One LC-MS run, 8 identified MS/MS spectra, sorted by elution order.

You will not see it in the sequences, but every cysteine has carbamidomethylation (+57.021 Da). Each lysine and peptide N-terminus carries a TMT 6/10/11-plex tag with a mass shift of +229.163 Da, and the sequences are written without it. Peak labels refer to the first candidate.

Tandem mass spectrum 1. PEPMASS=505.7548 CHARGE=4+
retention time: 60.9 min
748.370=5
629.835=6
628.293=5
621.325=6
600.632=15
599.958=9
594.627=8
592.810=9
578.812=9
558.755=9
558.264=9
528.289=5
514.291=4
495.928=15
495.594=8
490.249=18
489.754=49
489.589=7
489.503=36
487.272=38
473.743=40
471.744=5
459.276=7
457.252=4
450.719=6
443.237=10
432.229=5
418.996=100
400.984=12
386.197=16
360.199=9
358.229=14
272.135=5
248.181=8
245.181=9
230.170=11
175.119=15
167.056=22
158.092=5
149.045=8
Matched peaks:
175.119  y1 +R
360.199  y3 +AN
358.229  b1 +Q
487.272  b2 +E
528.289  b7++
592.810  b8++ +E
621.325  b9++ +G
158.092  y1-NH3
272.135  y2-NH3
443.237  y4-CH4SO
558.264  y5-CH4SO
748.370  b11-NH3++
459.276  a2
489.503  precursor-CH4SO++++
230.170  cleaved tag
489.754  precursor-CH4SO++++ isotope
Leading candidate: QEPVRSEEGRDM(ox)ANR with an M+1 precursor
Assignment confidence: near certain, 98%
Close rivals: nothing close

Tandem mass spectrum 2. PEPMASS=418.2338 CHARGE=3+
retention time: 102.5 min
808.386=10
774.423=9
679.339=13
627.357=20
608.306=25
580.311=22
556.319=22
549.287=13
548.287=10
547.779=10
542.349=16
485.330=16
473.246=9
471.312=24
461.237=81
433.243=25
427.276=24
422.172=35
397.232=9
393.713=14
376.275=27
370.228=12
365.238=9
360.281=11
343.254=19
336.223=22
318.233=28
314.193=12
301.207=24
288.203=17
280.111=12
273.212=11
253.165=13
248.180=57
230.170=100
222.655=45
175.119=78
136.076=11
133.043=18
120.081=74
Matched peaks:
175.119  y1 +R
222.655  y3++ +LR
301.207  b1 +A
461.237  b2 +C
608.306  b3 +F
679.339  b4 +A
808.386  b5 +E
314.193  y2-NH3
427.276  y3-NH3
556.319  y4-NH3
627.357  y5-NH3
774.423  y6-NH3
273.212  a1
433.243  a2
580.311  a3
120.081  Imm-F
133.043  Imm-C(cam)
230.170  cleaved tag
Leading candidate: ACFAELRR with an M+1 precursor
Assignment confidence: near certain, 99%
Close rivals: nothing close

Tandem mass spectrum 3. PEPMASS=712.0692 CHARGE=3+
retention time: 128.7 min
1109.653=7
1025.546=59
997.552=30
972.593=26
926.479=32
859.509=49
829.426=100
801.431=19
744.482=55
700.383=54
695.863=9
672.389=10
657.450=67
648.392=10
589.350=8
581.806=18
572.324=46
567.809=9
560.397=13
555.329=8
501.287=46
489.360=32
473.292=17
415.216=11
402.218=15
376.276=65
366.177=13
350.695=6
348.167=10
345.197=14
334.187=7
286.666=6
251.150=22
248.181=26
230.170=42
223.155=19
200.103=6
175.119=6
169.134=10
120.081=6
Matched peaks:
376.276  y1 +K
489.360  y2 +I
560.397  y3 +A
657.450  y4 +P
744.482  y5 +S
859.509  y6 +D
972.593  y7 +L
1109.653  y8 +H
555.329  y8++
345.197  b1 +N(deam)
402.218  b2 +G
501.287  b3 +V
572.324  b4 +A
700.383  b5 +Q
829.426  b6 +E
926.479  b7 +P
1025.546  b8 +V
581.806  b9++ +H
695.863  b11++ +LD
473.292  a3
672.389  a5
801.431  a6
997.552  a8
200.103  int(AQ)
223.155  int(HL-CO)
251.150  int(HL)
334.187  int(PVH)
366.177  int(HLD)
230.170  cleaved tag
Leading candidate: N(deam)GVAQEPVHLDSPAIK
Assignment confidence: near certain, 99%
Close rivals: nothing close

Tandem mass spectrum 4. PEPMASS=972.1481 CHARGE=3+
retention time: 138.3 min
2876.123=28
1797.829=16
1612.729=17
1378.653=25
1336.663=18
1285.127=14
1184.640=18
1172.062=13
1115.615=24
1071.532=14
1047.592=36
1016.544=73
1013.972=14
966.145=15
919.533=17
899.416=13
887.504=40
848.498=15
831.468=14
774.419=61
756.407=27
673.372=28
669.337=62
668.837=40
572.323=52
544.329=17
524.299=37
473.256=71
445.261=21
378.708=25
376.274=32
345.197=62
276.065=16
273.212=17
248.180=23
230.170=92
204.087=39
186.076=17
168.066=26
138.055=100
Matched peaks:
376.274  y1 +K
848.498  y5
919.533  y6 +A
1047.592  y8 +GA
524.299  y8++
1336.663  y10 +CE
668.837  y10++
1797.829  y14
899.416  y14++
345.197  b1 +D
473.256  b2 +Q
572.323  b3 +V
673.372  b4 +T
774.419  b5 +T
887.504  b6 +L
1016.544  b7 +E
1115.615  b8 +V
831.468  y5-NH3
756.407  b5-H2O
1184.640  b9-H2O
445.261  a2
544.329  a3
276.065  int(CD)
230.170  cleaved tag
669.337  y10++ isotope
Leading candidate: DQVTTLEVSVCDCEGAAGVCRK with an M+2 precursor
Assignment confidence: near certain, 99%
Close rivals: nothing close

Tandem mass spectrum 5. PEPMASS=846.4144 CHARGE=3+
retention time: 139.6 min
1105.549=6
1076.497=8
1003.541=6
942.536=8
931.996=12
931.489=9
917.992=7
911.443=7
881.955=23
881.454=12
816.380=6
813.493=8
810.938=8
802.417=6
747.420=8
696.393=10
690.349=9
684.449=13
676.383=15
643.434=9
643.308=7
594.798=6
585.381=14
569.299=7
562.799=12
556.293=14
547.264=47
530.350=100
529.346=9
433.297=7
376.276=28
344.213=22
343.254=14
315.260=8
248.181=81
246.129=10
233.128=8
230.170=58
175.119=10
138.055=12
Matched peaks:
175.119  y1 +R
246.129  y3++ +RC
547.264  y8++
343.254  b1 +I
585.381  b3 +IE
684.449  b4 +V
813.493  b5 +E
942.536  b6 +E
816.380  y6-NH3
1076.497  y8-NH3
315.260  a1
230.170  cleaved tag
Leading candidate: IIEVEEEQEDPYLNDRCR with an M+1 precursor
Assignment confidence: very likely, 90%
Close rivals: nothing close

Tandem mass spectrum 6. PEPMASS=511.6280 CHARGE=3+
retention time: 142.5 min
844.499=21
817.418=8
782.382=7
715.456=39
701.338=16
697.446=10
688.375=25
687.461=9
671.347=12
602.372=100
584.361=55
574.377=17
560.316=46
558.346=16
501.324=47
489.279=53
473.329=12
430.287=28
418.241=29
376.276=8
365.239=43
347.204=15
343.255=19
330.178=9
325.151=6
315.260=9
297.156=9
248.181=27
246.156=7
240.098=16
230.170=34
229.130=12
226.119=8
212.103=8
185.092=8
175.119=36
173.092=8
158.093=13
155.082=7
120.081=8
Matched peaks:
175.119  y1 +R
246.156  y2 +A
347.204  y3 +T
418.241  y4 +A
489.279  y5 +A
560.316  y6 +A
688.375  y7 +Q
817.418  y8 +E
343.255  b1 +L
430.287  b2 +S
501.324  b3 +A
602.372  b4 +T
715.456  b5 +L
844.499  b6 +E
158.093  y1-NH3
229.130  y2-NH3
330.178  y3-NH3
671.347  y7-NH3
584.361  b4-H2O
697.446  b5-H2O
315.260  a1
473.329  a3
574.377  a4
687.461  a5
155.082  int(AT-H2O)
173.092  int(AT)
230.170  cleaved tag
Leading candidate: LSATLEQAAATAR with an M+1 precursor
Assignment confidence: near certain, 99%
Close rivals: nothing close

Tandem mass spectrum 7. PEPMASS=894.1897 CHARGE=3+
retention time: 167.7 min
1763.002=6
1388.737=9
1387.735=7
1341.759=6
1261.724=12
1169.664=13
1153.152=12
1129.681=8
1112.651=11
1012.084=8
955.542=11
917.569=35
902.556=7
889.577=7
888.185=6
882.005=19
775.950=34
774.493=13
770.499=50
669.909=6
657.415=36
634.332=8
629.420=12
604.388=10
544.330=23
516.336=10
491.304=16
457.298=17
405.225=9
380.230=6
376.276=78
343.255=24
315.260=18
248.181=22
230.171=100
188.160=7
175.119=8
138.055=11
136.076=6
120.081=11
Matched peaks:
376.276  y1 +K
491.304  y2 +D
604.388  y3 +I
774.493  y5 +GL
902.556  y6 +Q
1129.681  y8 +QV
1341.759  y10 +PD
1763.002  y14
882.005  y14++
955.542  y15++ +F
1012.084  y16++ +L
343.255  b1 +L
457.298  b2 +N
544.330  b3 +S
657.415  b4 +L
770.499  b5 +L
917.569  b6 +F
669.909  b10++
775.950  b12++ +PD
1112.651  y8-NH3
315.260  a1
516.336  a3
629.420  a4
889.577  a6
888.185  precursor-NH3+++
634.332  int(PPARPD)
120.081  Imm-F
230.171  cleaved tag
Leading candidate: LNSLLFPPARPDQVQGLIDK with an M+1 precursor
Assignment confidence: near certain, 99%
Close rivals: nothing close

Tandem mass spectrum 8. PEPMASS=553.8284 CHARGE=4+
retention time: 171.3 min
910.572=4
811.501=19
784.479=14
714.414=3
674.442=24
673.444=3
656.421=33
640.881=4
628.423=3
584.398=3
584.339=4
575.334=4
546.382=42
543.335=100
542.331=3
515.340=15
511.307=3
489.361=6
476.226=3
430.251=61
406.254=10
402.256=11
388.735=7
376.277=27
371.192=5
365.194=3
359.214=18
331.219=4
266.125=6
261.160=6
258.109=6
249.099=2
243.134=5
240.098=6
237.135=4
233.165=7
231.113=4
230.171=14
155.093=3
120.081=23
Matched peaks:
376.277  y1 +K
489.361  y2 +I
546.382  y3 +G
674.442  y4 +Q
811.501  y5 +H
406.254  y5++
910.572  y6 +V
584.339  y8++ +EQ
640.881  y9++ +L
714.414  y10++ +F
359.214  b1 +E
430.251  b2 +A
543.335  b3 +L
656.421  b4 +I
784.479  b5 +Q
511.307  y7-NH3++
575.334  y8-H2O++
331.219  a1
402.256  a2
515.340  a3
628.423  a4
233.165  int(FL-CO)
237.135  int(VH)
240.098  int(EQ-H2O)
243.134  int(LE)
258.109  int(EQ)
261.160  int(FL)
266.125  int(HQ)
365.194  int(QVH)
371.192  int(LEQ)
120.081  Imm-F
230.171  cleaved tag
Leading candidate: EALIQFLEQVHQGIK with an M+1 precursor
Assignment confidence: near certain, 99%
Close rivals: nothing close

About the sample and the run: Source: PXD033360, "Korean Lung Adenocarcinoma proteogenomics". Source species: Homo sapiens. Protease for the digest: trypsin. For these measurements the instrument was Q Exactive and fragmentation was done by HCD.